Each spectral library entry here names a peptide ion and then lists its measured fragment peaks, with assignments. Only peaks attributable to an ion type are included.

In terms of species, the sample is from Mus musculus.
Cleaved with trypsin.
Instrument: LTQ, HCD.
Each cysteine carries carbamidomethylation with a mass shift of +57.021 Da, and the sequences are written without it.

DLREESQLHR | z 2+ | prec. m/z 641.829
175.119=28 y1,
201.123=13 a2,
385.221=6 b3,
584.315=100 y9++,
632.822=5 parent-H2O++,
633.316=13 parent-NH3++,
769.395=4 y6,
898.437=14 y7,
971.476=7 b8,
1108.534=16 b9
P(correct): 0.98

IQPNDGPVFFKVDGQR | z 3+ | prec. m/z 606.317
175.119=31 y1,
212.103=27 internal PN,
225.123=30 b2-NH3,
242.150=51 b2,
327.129=32 internal PND,
360.199=76 y3,
475.226=30 y4,
498.766=13 y8++,
525.934=14 y14+++,
574.293=38 y5,
625.338=48 y11++,
682.850=17 y12++,
702.386=34 y6,
739.872=32 y13++,
788.398=100 y14++,
849.457=47 y7,
996.528=52 y8,
1192.645=30 y10,
1249.667=30 y11,
1364.693=19 y12
P(correct): 0.99

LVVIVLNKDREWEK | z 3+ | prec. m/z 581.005
130.086=7 y1-NH3,
147.113=10 y1,
185.165=100 a2,
199.144=4 internal VV,
213.160=67 b2,
258.145=4 y2-H2O,
276.156=4 y2,
312.228=21 b3,
462.234=5 y3,
552.775=7 y8++,
609.317=23 y9++,
649.844=3 y10-H2O++,
658.851=44 y10++,
706.883=4 y11-NH3++,
715.393=42 y11++,
747.376=8 y5,
755.922=5 y12-H2O++,
756.415=6 y12-NH3++,
764.927=71 y12++,
814.461=11 y13++,
862.404=8 y6,
990.501=5 y7,
1104.542=16 y8,
1217.627=15 y9,
1316.696=9 y10
P(correct): 0.99

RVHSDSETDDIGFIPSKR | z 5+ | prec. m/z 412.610
175.119=11 y1,
177.102=19 internal GF-CO,
197.121=3 b3++,
205.097=12 internal GF,
217.082=5 internal SE,
244.153=13 y4++,
256.176=4 b2,
298.151=12 b5++,
300.694=8 y5++,
318.181=5 internal IGF,
332.108=5 internal DSE,
332.661=9 b6-H2O++,
341.666=15 b6++,
390.245=5 y3,
393.235=14 b3,
397.182=10 b7-H2O++,
402.739=24 y7++,
406.188=15 b7++,
447.706=12 b8-H2O++,
456.712=8 b8++,
459.282=3 y8++,
469.287=3 y4-H2O,
470.271=5 y4-NH3,
480.267=4 b4,
487.298=100 y4,
505.220=7 b9-H2O++,
514.225=14 b9++,
562.734=7 b10-H2O++,
571.739=15 b10++,
595.294=16 b5,
600.382=13 y5,
682.325=7 b6,
783.373=4 a7,
804.471=10 y7,
811.368=10 b7
P(correct): 0.99